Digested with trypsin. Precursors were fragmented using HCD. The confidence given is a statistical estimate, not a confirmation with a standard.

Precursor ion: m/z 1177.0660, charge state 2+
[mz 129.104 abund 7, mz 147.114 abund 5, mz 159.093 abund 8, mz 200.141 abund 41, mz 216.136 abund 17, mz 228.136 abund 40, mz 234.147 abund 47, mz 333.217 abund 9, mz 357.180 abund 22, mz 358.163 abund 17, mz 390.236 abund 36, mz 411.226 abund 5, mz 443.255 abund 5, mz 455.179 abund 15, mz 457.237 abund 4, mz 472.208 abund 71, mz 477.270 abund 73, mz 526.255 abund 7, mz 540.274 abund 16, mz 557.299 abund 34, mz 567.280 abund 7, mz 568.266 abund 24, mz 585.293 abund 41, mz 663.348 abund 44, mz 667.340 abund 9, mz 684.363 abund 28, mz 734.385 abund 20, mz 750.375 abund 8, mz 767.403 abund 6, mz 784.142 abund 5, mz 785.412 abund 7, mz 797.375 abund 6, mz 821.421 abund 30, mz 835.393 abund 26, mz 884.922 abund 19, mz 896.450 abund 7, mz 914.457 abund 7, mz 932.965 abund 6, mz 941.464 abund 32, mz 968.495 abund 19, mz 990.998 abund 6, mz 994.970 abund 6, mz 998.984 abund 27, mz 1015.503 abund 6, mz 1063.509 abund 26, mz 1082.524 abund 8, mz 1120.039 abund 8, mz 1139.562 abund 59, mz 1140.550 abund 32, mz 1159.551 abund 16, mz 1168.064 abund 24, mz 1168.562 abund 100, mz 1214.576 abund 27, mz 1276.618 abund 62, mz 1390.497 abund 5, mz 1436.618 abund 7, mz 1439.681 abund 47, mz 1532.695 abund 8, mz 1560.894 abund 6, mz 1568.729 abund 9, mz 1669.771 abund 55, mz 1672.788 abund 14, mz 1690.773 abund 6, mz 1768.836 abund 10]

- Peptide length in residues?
  The peptide is 21 residues long.

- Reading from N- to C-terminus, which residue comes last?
  K, lysine.

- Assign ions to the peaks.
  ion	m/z
y1 +K	147.11
y2 +S	234.15
y3 +V	333.22
y4 +G	390.24
y5 +S	477.27
y6 +W	663.35
y7 +A	734.39
y8 +S	821.42
y9 +F	968.50
y10 +N	1082.52
y11 +G	1139.56
y12 +H	1276.62
y13 +Y	1439.68
y14 +E	1568.73
y15 +T	1669.77
y15 2+	835.39
y16 +V	1768.84
y16 2+	884.92
y17 2+ +L	941.46
y18 2+ +D	998.98
y19 2+ +E	1063.51
y20 2+ +L	1120.04
b2 +NL	228.14
b3 +E	357.18
b4 +D	472.21
b5 +L	585.29
b6 +V	684.36
b7 +T	785.41
b8 +E	914.46
b10 +YH	1214.58
b13 +GNF	1532.70
b15 +SA	1690.77
y1-H2O	129.10
y2-H2O	216.14
y17-NH3 2+	932.97
b4-NH3	455.18
b5-H2O	567.28
b5-NH3	568.27
b6-NH3	667.34
b7-H2O	767.40
b8-H2O	896.45
b15-H2O	1672.79
a2	200.14
a5	557.30
precursor-H2O 2+	1168.06
precursor-NH3 2+	1168.56
internal LED	358.16
internal LVTE	443.26
Imm-W	159.09

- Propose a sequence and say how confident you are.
  NLEDLVTEYHGNFSAWSGVSK [99%]

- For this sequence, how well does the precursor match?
  With a calculated m/z of 1177.0584, the error comes to +6.5 ppm.

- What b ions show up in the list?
  b2, b3, b4, b5, b6, b7, b8, b10, b13 and b15.

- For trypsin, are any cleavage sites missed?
  Zero.